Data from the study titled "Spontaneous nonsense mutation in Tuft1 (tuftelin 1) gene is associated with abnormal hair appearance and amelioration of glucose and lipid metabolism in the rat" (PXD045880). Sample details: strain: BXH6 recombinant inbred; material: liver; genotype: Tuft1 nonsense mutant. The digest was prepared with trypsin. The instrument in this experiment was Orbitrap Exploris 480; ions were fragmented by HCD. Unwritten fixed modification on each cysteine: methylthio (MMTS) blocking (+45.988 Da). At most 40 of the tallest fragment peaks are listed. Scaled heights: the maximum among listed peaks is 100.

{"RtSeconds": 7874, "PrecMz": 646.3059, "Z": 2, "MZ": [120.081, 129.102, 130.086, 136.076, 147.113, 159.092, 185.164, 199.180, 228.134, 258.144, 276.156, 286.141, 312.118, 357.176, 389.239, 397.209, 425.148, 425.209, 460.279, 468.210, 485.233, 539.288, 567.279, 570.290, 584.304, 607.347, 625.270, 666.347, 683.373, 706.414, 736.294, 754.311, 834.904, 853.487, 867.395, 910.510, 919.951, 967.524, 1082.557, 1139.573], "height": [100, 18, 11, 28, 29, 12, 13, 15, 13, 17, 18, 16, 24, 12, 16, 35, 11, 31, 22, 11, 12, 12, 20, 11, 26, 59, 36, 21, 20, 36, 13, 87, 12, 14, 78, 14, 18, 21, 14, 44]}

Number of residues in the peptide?
The peptide is 11 residues long.

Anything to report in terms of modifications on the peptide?
Yes. Reportable: cyclisation to pyroglutamate on the N-terminus.

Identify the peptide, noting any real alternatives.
{"(-17.03)-QEALIESLCEK": "90%"}

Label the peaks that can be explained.
129.102 y(1)-H2O, 130.086 y(1)-NH3, 147.113 y(1), 258.144 y(2)-H2O, 276.156 y(2), 312.118 b(3), 425.148 y(3), 625.270 y(5), 736.294 y(6)-H2O, 754.311 y(6), 867.395 y(7)

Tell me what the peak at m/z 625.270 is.
m/z 625.270 corresponds to y(5), i.e. the last 5 residues (SLCEK), charge 1+.

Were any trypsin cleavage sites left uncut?
None were missed.